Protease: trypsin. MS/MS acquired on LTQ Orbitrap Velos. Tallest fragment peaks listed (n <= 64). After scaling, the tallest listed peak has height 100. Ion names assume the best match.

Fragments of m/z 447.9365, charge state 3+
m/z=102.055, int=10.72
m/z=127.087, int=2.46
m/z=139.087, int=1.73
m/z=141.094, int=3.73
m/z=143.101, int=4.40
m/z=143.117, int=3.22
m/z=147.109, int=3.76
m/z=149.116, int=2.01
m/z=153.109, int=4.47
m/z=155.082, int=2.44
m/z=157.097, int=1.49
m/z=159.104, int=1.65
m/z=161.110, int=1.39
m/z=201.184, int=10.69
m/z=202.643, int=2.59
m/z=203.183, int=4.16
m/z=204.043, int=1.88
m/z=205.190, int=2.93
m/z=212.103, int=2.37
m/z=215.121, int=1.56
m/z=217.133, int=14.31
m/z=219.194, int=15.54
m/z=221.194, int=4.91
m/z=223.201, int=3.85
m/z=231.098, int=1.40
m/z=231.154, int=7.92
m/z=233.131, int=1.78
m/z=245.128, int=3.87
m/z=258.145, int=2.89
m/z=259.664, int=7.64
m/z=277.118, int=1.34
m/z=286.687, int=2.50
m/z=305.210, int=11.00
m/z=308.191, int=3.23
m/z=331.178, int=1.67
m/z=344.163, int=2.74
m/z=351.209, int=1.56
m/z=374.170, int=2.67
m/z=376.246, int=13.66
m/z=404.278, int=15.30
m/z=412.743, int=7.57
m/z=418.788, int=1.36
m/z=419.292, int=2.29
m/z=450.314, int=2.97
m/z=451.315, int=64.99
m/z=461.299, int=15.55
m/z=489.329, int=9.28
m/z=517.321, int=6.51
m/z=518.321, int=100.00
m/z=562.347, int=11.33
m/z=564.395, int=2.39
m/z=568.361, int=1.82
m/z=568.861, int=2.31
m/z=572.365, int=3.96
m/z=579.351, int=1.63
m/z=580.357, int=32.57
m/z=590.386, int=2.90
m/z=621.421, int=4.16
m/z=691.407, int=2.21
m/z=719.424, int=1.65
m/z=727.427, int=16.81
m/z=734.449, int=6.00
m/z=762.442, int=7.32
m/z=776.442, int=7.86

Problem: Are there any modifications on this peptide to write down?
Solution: Affirmative: an iTRAQ 8-plex tag on the N-terminus and an iTRAQ 8-plex tag on K7.

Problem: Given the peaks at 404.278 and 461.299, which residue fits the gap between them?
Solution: The gap amounts to 57.021; the matching residue is glycine (G) at residue mass 57.021.

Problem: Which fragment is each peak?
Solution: 518.321 b3 | 451.315 y1 | 580.357 y2 | 727.427 y3 | 461.299 b2 | 404.278 b1 | 217.133 int(PF-CO) | 562.347 y2-H2O | 305.210 tag ion | 102.055 E immonium | 412.743 y4²⁺ | 762.442 b5 | 734.449 a5 | 245.128 int(PF) | 374.170 int(PFE) | 127.087 int(GP-CO) | 155.082 int(GP) | 212.103 int(GGP) | 277.118 int(FE)

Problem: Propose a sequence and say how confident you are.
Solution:
#1 [iTRAQ8plex]-VGGPFEK[iTRAQ8plex] 0.99

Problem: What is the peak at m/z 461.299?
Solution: Assignment for m/z 461.299: b2, i.e. the first 2 residues (VG), charge 1+.

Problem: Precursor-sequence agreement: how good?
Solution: Theory gives m/z 447.9377; the error is then -2.7 ppm.

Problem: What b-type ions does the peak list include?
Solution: b1, b2, b3 and b5.